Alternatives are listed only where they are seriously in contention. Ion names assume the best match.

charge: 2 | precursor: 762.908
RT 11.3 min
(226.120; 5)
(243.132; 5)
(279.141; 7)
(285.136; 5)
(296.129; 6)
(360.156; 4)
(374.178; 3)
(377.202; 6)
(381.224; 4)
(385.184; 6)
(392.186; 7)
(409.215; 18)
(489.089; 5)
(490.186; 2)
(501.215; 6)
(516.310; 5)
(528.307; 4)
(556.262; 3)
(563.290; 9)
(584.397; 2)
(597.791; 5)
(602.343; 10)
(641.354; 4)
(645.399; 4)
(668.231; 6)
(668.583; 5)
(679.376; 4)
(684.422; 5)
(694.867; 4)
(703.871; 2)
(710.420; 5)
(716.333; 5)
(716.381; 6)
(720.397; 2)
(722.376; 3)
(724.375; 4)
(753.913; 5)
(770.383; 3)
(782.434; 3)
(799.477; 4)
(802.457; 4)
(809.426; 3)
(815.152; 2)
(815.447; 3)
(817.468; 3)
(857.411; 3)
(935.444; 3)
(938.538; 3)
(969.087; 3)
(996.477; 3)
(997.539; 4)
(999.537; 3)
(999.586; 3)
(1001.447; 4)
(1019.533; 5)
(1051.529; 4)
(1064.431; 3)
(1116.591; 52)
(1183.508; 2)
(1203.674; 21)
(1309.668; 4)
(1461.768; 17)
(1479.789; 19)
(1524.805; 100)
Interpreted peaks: {"716.381": "y7", "815.447": "y8 +V", "1019.533": "y10 +GF", "1116.591": "y11 +P", "296.129": "b2 +[Carbamidomethyl]-TH", "409.215": "b3 +L", "563.290": "b5 +PG", "809.426": "b7 +FV", "597.791": "b11^2+", "381.224": "a3", "753.913": "precursor-H2O^2+", "1524.805": "precursor"}
Rank 1: [Carbamidomethyl]-THLPGFVEQAGALK
Conf.: uncertain
Alternatives: TH[Carbamidomethyl]LPGFVEQAGALK (outside chance)
Same sequence; the site is what is uncertain.
Neutral mass: 1523.801 Da

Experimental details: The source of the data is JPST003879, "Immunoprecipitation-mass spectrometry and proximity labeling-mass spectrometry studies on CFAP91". The sample material stems from Mus musculus. Experimental condition: method: nanoLC-MS/MS, timsTOF Pro. Digestion was done with trypsin.